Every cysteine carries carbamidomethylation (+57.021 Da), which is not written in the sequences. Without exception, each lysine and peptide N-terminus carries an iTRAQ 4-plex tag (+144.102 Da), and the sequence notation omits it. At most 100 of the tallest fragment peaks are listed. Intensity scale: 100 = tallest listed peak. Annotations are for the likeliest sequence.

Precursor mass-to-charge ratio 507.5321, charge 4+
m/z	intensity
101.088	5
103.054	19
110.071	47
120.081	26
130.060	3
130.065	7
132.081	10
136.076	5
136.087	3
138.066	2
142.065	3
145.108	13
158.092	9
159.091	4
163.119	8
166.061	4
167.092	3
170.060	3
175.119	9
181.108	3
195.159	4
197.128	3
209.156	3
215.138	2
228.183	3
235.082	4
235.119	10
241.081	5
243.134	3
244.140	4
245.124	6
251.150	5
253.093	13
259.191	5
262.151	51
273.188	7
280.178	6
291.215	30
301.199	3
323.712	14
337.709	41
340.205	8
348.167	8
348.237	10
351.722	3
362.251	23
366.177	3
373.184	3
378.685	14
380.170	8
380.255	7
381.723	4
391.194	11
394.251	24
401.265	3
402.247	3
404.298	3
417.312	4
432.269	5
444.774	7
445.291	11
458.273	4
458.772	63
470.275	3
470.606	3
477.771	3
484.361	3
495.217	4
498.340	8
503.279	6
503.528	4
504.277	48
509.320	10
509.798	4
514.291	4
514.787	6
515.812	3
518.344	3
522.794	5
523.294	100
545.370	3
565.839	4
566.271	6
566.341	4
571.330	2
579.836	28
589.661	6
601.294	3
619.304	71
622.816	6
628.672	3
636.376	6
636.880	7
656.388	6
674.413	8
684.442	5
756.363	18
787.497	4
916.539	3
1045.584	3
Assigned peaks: 175.12 y1 +R, 262.15 y2 +S, 391.19 y3 +E, 504.28 y4 +L, 619.30 y5 +D, 756.36 y6 +H, 378.69 y6²⁺, 417.31 b1 +K, 209.16 b1²⁺, 545.37 b2 +Q, 273.19 b2²⁺, 674.41 b3 +E, 337.71 b3²⁺, 787.50 b4 +L, 394.25 b4²⁺, 916.54 b5 +E, 458.77 b5²⁺, 1045.58 b6 +E, 523.29 b6²⁺, 579.84 b7²⁺ +I, 636.38 b8²⁺ +L, 470.28 b9³⁺ +H, 158.09 y1-NH3, 244.14 y2-H2O, 245.12 y2-NH3, 373.18 y3-H2O, 601.29 y5-H2O, 656.39 b3-H2O, 514.29 b6-H2O²⁺, 514.79 b6-NH3²⁺, 571.33 b7-NH3²⁺, 503.28 precursor-NH3⁴⁺, 215.14 EL-CO internal, 243.13 EL internal, 251.15 LH internal, 253.09 HD internal, 366.18 LHD internal, 110.07 imm H, 145.11 intact tag, 470.61 b9³⁺ M+1, 503.53 precursor-NH3⁴⁺ M+1, 636.88 b8²⁺ M+1
ID: KQELEEILHDLESR
Confidence: 99%
PTMs: only the fixed ones; Mass error: +2.7 ppm; Intensity explained: 64%; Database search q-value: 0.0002; Protein's organism: Homo sapiens; Neutral mass: 2026.099 Da; Order not fixed by the main ion series: none

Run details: Origin (species): Homo sapiens. Sample details: material: brain vessel tissue; groups in itraq mix: control and three intracranial aneurysm subgroups (pooled). The protein sample was treated with trypsin for digestion. Spectra from LTQ Orbitrap, fragmentation method HCD.